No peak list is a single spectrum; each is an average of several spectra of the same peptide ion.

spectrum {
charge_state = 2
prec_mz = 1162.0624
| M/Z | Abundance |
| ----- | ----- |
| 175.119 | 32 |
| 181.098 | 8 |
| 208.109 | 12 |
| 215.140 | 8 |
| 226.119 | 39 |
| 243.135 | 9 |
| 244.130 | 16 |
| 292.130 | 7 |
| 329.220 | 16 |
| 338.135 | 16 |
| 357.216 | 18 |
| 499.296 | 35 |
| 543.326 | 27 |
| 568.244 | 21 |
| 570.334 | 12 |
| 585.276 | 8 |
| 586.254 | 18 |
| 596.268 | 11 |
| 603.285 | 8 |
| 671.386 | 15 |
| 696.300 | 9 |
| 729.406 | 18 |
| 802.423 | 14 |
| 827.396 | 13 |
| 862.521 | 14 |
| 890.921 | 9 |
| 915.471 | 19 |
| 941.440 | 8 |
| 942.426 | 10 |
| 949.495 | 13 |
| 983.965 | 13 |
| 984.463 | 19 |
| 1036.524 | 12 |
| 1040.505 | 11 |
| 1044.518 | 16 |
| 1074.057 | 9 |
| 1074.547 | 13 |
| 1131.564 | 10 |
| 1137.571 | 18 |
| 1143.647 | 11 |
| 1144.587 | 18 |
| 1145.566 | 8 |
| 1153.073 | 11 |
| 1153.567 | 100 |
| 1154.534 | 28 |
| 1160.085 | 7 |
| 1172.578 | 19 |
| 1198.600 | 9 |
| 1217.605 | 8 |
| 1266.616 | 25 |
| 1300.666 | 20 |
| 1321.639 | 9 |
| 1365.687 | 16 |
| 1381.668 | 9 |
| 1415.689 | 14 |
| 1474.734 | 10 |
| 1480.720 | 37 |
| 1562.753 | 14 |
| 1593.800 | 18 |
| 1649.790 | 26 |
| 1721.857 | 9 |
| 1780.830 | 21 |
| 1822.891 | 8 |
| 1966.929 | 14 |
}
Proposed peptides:
1. ATAIWMSFDKQEGEWPTGLR, probability 99%
Modified residues: none
Molecular formula: C105H155N27O31S
Theoretical neutral mass: 2322.1103 Da
Source protein: Signal peptidase I (lepB, P00803)
Position in protein: 297-316
Order not fixed by the main ion series: A1-A3, W5-M6, G13-E14, P16-L19
Peaks accounted for:
- 175.12: y1
- 226.12: b3-H2O
- 244.13: b3
- 329.22: a4
- 357.22: b4
- 543.33: y5
- 729.41: y6
- 890.92: b15(2+)
- 915.47: y8
- 983.97: y16(2+)
- 984.46: y16(2+) 13C
- 1040.51: y17(2+)
- 1044.52: y9
- 1153.07: p-H2O(2+)
- 1153.57: p-NH3(2+)
- 1172.58: y10
- 1300.67: y11
- 1415.69: y12
- 1562.75: y13
- 1649.79: y14
- 1780.83: b15
- 1966.93: y16

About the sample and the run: Taxon: Escherichia coli. Precursor fragmentation: HCD.